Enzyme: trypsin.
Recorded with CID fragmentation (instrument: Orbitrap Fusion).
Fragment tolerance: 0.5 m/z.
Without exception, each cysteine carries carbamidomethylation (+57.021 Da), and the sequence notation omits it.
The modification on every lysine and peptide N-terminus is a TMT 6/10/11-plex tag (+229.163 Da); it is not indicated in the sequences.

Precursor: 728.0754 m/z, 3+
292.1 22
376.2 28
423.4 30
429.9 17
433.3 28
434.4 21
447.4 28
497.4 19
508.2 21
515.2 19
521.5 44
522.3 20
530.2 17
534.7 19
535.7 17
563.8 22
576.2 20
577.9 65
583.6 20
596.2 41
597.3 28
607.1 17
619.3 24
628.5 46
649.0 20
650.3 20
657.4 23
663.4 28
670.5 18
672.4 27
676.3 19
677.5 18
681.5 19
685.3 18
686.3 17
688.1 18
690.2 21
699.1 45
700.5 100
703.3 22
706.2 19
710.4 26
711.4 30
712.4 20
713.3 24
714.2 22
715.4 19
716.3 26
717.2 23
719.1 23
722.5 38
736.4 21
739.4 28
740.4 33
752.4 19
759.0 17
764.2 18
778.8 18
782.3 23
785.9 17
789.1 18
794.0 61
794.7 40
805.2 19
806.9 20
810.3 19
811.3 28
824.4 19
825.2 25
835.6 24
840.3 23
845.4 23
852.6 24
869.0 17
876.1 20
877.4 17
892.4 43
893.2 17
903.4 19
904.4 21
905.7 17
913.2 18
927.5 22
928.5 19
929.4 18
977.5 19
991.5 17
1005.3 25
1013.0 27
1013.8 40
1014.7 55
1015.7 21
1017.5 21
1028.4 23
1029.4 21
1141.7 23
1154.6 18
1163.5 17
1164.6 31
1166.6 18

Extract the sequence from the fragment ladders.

Precursor m/z 728.0754 at 3+ works out to 2181.204 Da neutral mass.

y series (read from the C-terminus; start 19.018, water plus a proton):
y1 376.2: +357.2 = K(+229.16)
y2 433.3: +57.1 = G
y3 596.2: +162.9 = Y
y4 711.4: +115.2 = D
y5 840.3: +128.9 = E
y6 927.5: +87.2 = S
y7 1028.4: +100.9 = T
y8 1141.7: +113.3 = L/I
Intact peptide (MH+) less the final y ion: 1040.5 = an unassigned stretch

Starting from a proton (1.007), the b series reads from the N-terminus:
b? 845.4: +844.4 = an unassigned stretch
b? 1154.6: +309.2 = an unassigned stretch

Joining the ladders at b 845.4 and y 1141.7: 196.1 = possibly P + V (order not shown)

Partial sequence: [844.4 Da][196.1 Da]LTSEDYGK. Leu and Ile weigh the same, so both are written L.

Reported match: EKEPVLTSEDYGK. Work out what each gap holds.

The gap of 844.4 is [TMT6plex]-EK[TMT6plex]E, calculated 844.506.
The gap of 196.1 is PV, calculated 196.121.
Its calculated mass is 2181.214 Da, and the precursor gives 2181.204.

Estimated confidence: firm
Peak identities:
- 376.2: y_1
- 423.4: b_3++
- 433.3: y_2
- 521.5: b_5++
- 577.9: b_6++
- 596.2: y_3
- 628.5: b_7++
- 711.4: y_4
- 736.4: b_9++
- 794.0: b_10++
- 840.3: y_5
- 845.4: b_3
- 927.5: y_6
- 1028.4: y_7
- 1141.7: y_8
- 1154.6: b_6